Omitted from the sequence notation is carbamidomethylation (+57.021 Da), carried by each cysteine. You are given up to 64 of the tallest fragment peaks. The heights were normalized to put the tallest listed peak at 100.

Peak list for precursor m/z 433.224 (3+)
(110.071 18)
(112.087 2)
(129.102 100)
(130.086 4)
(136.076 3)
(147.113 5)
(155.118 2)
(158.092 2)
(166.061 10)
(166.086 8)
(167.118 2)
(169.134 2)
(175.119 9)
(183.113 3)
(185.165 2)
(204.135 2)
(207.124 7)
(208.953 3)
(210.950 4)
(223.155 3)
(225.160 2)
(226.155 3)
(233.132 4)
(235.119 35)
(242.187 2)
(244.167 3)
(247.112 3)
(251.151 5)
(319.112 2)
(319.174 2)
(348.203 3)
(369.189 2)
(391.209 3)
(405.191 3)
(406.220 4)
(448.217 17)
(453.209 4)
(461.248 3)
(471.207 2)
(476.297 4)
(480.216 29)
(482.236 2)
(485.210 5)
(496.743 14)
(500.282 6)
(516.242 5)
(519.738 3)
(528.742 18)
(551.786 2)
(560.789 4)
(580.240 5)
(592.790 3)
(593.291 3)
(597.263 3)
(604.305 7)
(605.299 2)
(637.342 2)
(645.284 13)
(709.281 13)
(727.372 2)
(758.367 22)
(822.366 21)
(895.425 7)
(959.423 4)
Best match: LKPHLEEM(ox)ER
Reliability: 99%
Formula: C55H92N16O18S; Calculated monoisotopic mass: 1296.6496 Da; Cleavages seen: 7 of 9
Fragment annotation:
  480.22 y(7)^2+
  758.37 y(6)-64
  822.37 y(6)
  528.74 y(8)^2+
  110.07 immonium H
  448.22 y(7)-64^2+
  496.74 y(8)-64^2+
  645.28 y(5)-64
  709.28 y(5)
  175.12 y(1)
  895.43 y(7)-64
  580.24 y(4)
  516.24 y(4)-64
  560.79 y(9)-64^2+
  959.42 y(7)
  476.30 b(4)
  348.20 internal-PHL
  593.29 y(9)^2+ isotope
  519.74 y(8)-18^2+
  592.79 y(9)^2+
  471.21 y(7)-18^2+
  158.09 y(1)-17
  112.09 immonium R-17
  242.19 b(2)
  225.16 b(2)-17

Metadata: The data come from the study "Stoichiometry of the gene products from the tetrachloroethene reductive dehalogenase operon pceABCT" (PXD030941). This one is from Dehalobacter restrictus. The peptides result from digestion with trypsin. Precursors were fragmented using HCD; instrument: Orbitrap Exploris 480.